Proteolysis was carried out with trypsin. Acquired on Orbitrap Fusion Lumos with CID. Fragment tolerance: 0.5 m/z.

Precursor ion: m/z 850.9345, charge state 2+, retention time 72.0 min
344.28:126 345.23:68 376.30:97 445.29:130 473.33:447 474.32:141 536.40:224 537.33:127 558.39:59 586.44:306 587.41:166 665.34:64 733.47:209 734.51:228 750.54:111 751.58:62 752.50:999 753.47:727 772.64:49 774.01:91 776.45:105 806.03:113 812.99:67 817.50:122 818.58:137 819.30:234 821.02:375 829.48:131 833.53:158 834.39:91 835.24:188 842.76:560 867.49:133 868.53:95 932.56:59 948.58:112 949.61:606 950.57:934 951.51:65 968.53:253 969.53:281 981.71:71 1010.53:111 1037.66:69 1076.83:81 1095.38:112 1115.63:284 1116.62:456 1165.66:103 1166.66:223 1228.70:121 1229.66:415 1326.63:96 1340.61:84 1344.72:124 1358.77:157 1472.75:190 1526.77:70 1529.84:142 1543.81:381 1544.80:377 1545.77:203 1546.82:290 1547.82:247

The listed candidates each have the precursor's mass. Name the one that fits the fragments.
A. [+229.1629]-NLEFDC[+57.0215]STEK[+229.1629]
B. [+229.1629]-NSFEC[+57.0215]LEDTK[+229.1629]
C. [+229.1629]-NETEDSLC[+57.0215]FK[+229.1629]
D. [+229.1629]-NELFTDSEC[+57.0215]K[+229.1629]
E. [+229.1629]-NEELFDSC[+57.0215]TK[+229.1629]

D. The b and y ions that match come to 8 for A, 4 for B, 5 for C, 16 for D and 4 for E.

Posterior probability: 0.99
Ion assignments:
752.50  y4
949.61  b6
473.33  b2
586.44  b3
1115.63  y7
968.53  y6
734.51  y4-H2O
536.40  y2
733.47  b4
474.32  b2 isotope
867.49  y5
445.29  a2
344.28  b1
817.50  b5-NH3
1228.70  y8
1165.66  b8
376.30  y1
868.53  y5 isotope
665.34  y3
932.56  b6-NH3